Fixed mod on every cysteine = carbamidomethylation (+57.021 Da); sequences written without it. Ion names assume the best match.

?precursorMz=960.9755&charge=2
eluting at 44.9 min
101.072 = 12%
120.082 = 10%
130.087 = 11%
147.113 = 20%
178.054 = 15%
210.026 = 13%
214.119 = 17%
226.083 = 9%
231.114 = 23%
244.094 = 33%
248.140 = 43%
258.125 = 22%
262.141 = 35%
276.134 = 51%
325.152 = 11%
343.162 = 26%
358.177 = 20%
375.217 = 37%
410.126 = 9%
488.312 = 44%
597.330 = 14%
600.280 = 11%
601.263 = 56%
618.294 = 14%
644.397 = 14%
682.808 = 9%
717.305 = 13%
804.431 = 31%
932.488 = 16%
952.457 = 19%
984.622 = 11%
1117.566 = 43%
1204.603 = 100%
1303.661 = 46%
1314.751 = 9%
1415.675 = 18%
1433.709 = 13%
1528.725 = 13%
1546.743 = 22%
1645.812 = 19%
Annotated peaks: 147.113 -> y(1) +K; 262.141 -> y(2) +D; 375.217 -> y(3) +L; 488.312 -> y(4) +I; 644.397 -> y(6) +GV; 804.431 -> y(7) +C; 932.488 -> y(8) +Q; 1117.566 -> y(10) +GQ; 1204.603 -> y(11) +S; 1303.661 -> y(12) +V; 1645.812 -> y(15) +VNE; 276.134 -> b(2) +QF; 618.294 -> b(5) +VNE; 1546.743 -> b(14); 130.087 -> y(1)-NH3; 1415.675 -> y(13)-NH3; 258.125 -> b(2)-H2O; 358.177 -> b(3)-NH3; 600.280 -> b(5)-H2O; 601.263 -> b(5)-NH3; 1528.725 -> b(14)-H2O; 101.072 -> a(1); 248.140 -> a(2); 952.457 -> prec-NH3^2; 214.119 -> internal VN; 226.083 -> internal NE-H2O; 244.094 -> internal NE; 325.152 -> internal VNE-H2O; 343.162 -> internal VNE; 120.082 -> F immonium
Candidates, best first:
1. QFVNEVSGQQCGVILDK [confident, 99%]
Modified residues: only the fixed ones
Calculated monoisotopic mass: 1919.9411 Da
Observed mass: 1919.936 Da
Residues whose order the peaks leave open: Q1-F2, V3-E5, G8-Q9, G12-V13

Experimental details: The protease used was trypsin. Instrument: Q Exactive (fragmentation by HCD).